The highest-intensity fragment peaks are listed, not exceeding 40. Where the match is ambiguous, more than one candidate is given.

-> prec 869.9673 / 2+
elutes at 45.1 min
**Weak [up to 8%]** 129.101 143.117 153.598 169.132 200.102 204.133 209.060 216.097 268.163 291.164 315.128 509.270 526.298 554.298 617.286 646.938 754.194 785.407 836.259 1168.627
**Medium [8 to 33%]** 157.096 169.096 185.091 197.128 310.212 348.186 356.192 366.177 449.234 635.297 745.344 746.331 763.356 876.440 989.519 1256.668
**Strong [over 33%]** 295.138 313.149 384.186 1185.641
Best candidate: VAPSQAPVLIQGETGSGK, 0.99
Modified residues: none; Calculated mass: 1737.9261 Da; Precursor mass error: -3.5 ppm; Matched intensity: 90%; Backbone bonds with an ion: 11 of 17; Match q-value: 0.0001; Source protein: Transcriptional regulatory protein ZraR (zraR, A0A0K2GBJ1); Location: 158-175; Residues the ladder does not order: V1-P3, S4-Q5, P7-V8, G12-E13, G17-K18
Fragment matches:
129.10  y1-H2O
143.12  a2
157.10  internal-PS-CO
169.10  internal-AP
169.13  internal-PV-CO
185.09  internal-PS
197.13  internal-PV
200.10  internal-QA
204.13  y2
216.10  internal-SQ
268.16  b3
291.16  y3
295.14  internal-PSQ-H2O
310.21  internal-PVL
313.15  internal-PSQ
315.13  internal-QGE
348.19  y4
384.19  internal-APSQ
449.23  y5
526.30  a6
554.30  b6
617.29  y7-H2O
635.30  y7
745.34  y8-H2O
746.33  y8-NH3
763.36  y8
876.44  y9
989.52  y10
1168.63  y12-NH3
1185.64  y12
1256.67  y13

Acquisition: Biological source: Nitrospira moscoviensis. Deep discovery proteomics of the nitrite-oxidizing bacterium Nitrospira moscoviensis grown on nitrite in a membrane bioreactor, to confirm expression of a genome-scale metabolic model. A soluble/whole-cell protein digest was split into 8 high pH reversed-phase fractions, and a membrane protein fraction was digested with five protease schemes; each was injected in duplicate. Sample conditions: run type: fraction series; strain: M-1; genome: NZ_CP011801.1; material: cells; medium: NOB mineral salts medium with nitrite; setting: membrane bioreactor, steady state; extract: soluble protein fraction, high pH reversed-phase fractionated; fraction: high pH fraction 4. Protease: trypsin. Measurements were performed with Q Exactive as the instrument.